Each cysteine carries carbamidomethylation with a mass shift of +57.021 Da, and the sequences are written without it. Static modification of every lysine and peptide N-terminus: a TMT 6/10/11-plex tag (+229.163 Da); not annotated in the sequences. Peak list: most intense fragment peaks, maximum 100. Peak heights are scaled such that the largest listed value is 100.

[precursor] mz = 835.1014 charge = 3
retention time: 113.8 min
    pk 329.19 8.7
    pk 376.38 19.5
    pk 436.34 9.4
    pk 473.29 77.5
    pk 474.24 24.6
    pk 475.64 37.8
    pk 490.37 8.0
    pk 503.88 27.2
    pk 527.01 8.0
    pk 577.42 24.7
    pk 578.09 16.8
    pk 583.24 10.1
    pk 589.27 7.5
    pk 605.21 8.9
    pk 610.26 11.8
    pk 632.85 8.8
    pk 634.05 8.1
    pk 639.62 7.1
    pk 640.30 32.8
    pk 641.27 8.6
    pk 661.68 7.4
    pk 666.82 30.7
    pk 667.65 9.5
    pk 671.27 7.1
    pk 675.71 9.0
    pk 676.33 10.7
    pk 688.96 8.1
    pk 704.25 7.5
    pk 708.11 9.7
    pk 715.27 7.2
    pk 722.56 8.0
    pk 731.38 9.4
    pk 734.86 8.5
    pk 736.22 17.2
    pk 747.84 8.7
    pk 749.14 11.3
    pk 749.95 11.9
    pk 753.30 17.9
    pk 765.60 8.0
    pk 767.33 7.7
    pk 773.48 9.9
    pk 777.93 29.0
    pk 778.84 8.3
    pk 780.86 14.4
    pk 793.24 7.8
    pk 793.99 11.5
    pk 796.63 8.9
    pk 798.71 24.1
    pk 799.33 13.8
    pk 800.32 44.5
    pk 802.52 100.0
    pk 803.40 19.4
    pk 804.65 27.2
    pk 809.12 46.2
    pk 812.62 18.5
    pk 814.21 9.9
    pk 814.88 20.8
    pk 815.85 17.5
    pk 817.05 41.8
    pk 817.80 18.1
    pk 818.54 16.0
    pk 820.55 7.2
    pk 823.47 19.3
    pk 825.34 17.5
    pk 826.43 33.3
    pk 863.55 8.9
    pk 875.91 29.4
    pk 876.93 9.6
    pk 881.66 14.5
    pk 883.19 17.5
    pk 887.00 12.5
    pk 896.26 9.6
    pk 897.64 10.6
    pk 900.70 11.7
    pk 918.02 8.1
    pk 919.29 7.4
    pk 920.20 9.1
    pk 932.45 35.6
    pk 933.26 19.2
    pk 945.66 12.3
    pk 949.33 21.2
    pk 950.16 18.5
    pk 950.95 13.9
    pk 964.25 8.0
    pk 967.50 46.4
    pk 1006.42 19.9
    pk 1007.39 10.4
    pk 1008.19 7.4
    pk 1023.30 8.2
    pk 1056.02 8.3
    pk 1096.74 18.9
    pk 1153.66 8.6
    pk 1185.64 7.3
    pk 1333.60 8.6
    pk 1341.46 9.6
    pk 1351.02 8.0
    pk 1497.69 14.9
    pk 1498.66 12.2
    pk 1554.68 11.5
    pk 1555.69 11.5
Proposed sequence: LPS(+79.97)ISDLDSIFGPVLS(+79.97)PK (likely, 75%); alternatively LPSIS(+79.97)DLDSIFGPVLS(+79.97)PK (long shot, 15%); alternatively LPSISDLDS(+79.97)IFGPVLS(+79.97)PK (long shot, 5%)
Source protein: SH3-containing GRB2-like protein 3-interacting protein 1 (Sgip1, Q8VD37)
Residues: 285-302
Species: Mus musculus
Precursor neutral mass: 2502.282 Da
Labelled peaks for the first candidate: 376.38 -> y1, 473.29 -> y2, 640.30 -> y3, 753.30 -> y4, 475.64 -> y6^2, 1006.42 -> y7, 503.88 -> y7^2, 1153.66 -> y8, 577.42 -> y8^2, 734.86 -> y11^2, 675.71 -> b10^2, 1497.69 -> b11, 1554.68 -> b12, 826.43 -> b13^2, 875.91 -> b14^2, 932.45 -> b15^2, 800.32 -> y13-98^2, 589.27 -> b3-18, 527.01 -> b8-98^2, 666.82 -> b10-18^2, 949.33 -> y6 or y15^2, 802.52 -> p-98^3, 474.24 -> y2 13C, 641.27 -> y3 13C, 1007.39 -> y7 13C, 1498.66 -> b11 13C, 1555.69 -> b12 13C

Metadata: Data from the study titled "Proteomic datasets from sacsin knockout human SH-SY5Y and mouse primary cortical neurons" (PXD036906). organism=Mus musculus. The proteins had been digested by trypsin. The fragments were produced by CID. Fragments were measured at unit resolution, so match them within 0.5 m/z.